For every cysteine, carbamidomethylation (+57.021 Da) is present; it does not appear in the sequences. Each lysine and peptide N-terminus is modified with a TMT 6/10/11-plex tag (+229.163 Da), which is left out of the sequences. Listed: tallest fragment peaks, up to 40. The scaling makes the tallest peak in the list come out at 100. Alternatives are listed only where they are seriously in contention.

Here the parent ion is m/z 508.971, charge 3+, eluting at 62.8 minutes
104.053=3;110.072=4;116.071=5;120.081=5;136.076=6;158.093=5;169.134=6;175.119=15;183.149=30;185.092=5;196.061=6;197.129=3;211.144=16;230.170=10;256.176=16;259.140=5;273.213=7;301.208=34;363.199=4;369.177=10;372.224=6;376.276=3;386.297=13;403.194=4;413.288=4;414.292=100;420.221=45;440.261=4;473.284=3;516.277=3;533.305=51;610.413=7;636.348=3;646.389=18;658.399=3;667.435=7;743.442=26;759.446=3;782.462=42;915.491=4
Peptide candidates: {"AIPVGDPLLGSTR": "99%"}
Modifications: only the fixed ones
Chemical formula: C65[13C]4H118N17[15N]O20
Protein: Aldehyde dehydrogenase 9 family, member A1a, tandem duplicate 2 (ALDH9A1, A0A669CND6)
Location: 325-337
Measured neutral mass: 1523.891 Da
Peak identities:
104.053=3 unassigned;110.072=4 unassigned;116.071=5 unassigned;120.081=5 unassigned;136.076=6 unassigned;158.093=5 y(1)-NH3;169.134=6 internal-PV-CO;175.119=15 y(1);183.149=30 internal-IP-CO;185.092=5 unassigned;196.061=6 unassigned;197.129=3 internal-PV;211.144=16 internal-IP;230.170=10 intact tag;256.176=16 unassigned;259.140=5 y(2)-NH3;273.213=7 a(1);301.208=34 b(1);363.199=4 y(3);369.177=10 internal-PVGD;372.224=6 y(7)^2;376.276=3 unassigned;386.297=13 a(2);403.194=4 y(4)-NH3;413.288=4 unassigned;414.292=100 b(2);420.221=45 y(4);440.261=4 unassigned;473.284=3 unassigned;516.277=3 y(5)-NH3;533.305=51 y(5);610.413=7 b(4);636.348=3 unassigned;646.389=18 y(6);658.399=3 unassigned;667.435=7 b(5);743.442=26 y(7);759.446=3 unassigned;782.462=42 b(6);915.491=4 y(9)

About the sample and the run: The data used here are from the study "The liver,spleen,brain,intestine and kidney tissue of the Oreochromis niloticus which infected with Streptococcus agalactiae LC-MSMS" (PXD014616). Sampled organism(s): Oreochromis niloticus niloticus. Experimental condition: fraction: 5. Protein cleavage by trypsin. Acquisition: HCD on Q Exactive.